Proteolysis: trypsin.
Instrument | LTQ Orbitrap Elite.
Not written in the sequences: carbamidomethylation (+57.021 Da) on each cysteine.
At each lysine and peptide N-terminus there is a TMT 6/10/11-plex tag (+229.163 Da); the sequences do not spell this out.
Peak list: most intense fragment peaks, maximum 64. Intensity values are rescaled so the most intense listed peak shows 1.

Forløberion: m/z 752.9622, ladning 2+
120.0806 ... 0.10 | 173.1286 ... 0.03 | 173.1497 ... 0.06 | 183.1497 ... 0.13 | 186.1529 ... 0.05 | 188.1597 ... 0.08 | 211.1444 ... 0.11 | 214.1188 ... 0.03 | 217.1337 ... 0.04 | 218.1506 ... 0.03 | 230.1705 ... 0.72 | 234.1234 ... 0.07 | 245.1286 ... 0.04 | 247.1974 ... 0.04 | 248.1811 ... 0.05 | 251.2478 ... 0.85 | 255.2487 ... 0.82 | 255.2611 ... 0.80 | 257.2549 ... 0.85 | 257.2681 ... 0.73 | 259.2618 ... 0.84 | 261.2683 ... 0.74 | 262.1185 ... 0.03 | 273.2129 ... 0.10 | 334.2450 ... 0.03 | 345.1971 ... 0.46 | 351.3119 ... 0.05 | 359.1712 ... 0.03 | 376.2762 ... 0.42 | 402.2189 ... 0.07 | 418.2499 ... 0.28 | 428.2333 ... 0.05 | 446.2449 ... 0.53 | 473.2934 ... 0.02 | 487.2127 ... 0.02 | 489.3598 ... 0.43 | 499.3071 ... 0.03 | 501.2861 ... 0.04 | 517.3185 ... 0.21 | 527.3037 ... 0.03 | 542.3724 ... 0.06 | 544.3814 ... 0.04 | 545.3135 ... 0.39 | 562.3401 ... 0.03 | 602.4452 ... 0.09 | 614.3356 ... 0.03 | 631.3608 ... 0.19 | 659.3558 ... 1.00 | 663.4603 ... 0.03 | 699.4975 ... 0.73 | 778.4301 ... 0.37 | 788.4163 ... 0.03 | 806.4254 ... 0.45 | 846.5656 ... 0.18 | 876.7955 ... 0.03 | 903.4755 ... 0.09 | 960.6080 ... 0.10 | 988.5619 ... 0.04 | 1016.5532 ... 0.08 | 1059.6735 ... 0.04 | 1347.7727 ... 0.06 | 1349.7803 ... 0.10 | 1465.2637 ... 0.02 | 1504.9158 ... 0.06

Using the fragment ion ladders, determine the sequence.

Neutral precursor mass: 1503.910 Da, from m/z 752.9622 at charge 2+.

Reading the y ions from the C-terminus, with water plus a proton (19.018) as the start:
y1 376.2762: +357.2584 = K(+229.16)
y2 489.3598: +113.0836 = L/I
y3 602.4452: +113.0854 = L/I
y4 699.4975: +97.0523 = P
y5 846.5656: +147.0681 = F
y6 960.6080: +114.0424 = N
y7 1059.6735: +99.0655 = V
Going from the last y ion to the whole peptide (MH+): 445.24 = perhaps D + T, or E + S, after taking off the terminal +229.16 (order unknown)

b ladder, read from the N-terminal end, beginning with a proton (1.007):
b1 345.1971: +344.1898 = D with the terminal +229.16
b2 446.2449: +101.0478 = T
b3 545.3135: +99.0686 = V
b4 659.3558: +114.0423 = N
b5 806.4254: +147.0696 = F
b6 903.4755: +97.0501 = P
b7 1016.5532: +113.0777 = L/I
Beyond the last b ion, up to the whole peptide (MH+, less water): 470.35 = perhaps K(+229.16) + L/I (order unknown)

Spectrum assigned to DTVNFPILK (calc. 1503.907 Da). Caveat: nothing in these steps tells L from I.

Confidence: 0.99
Peak labels: 120.0806 [imm(F)], 230.1705 [whole tag], 345.1971 [b1], 359.1712 [internal-NFP], 376.2762 [y1], 418.2499 [a2], 428.2333 [b2-H2O], 446.2449 [b2], 489.3598 [y2], 517.3185 [a3], 527.3037 [b3-H2O], 545.3135 [b3], 602.4452 [y3], 631.3608 [a4], 659.3558 [b4], 699.4975 [y4], 778.4301 [a5], 788.4163 [b5-H2O], 806.4254 [b5], 846.5656 [y5], 903.4755 [b6], 960.6080 [y6], 988.5619 [a7], 1016.5532 [b7], 1059.6735 [y7], 1504.9158 [prec]